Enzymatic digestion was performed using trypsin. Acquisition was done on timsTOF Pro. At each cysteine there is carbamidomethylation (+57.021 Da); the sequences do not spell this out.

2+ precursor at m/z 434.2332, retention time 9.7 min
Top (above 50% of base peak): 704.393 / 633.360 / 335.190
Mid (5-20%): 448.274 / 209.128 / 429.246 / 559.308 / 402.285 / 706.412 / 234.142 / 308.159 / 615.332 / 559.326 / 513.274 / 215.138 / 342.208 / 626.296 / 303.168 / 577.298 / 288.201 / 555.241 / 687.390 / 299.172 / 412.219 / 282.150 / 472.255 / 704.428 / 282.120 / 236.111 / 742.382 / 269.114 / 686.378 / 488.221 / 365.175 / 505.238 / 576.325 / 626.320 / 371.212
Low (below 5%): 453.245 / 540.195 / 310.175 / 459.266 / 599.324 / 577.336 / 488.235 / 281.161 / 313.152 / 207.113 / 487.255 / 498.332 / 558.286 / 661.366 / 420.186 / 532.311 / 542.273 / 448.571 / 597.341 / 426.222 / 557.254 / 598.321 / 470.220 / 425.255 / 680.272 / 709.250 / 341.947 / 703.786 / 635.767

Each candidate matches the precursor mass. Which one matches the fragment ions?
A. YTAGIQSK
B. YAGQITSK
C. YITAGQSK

B. Matched fragment ions of the b and y series: 3 for A, 7 for B and 2 for C.

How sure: 0.99
Peak labels:
207.11  a2
215.14  int IT
234.14  y2
299.17  int GQI
335.19  y3
420.19  b4
448.27  y4
559.31  y5-NH3
576.33  y5
615.33  y6-H2O
633.36  y6
686.38  y7-H2O
704.39  y7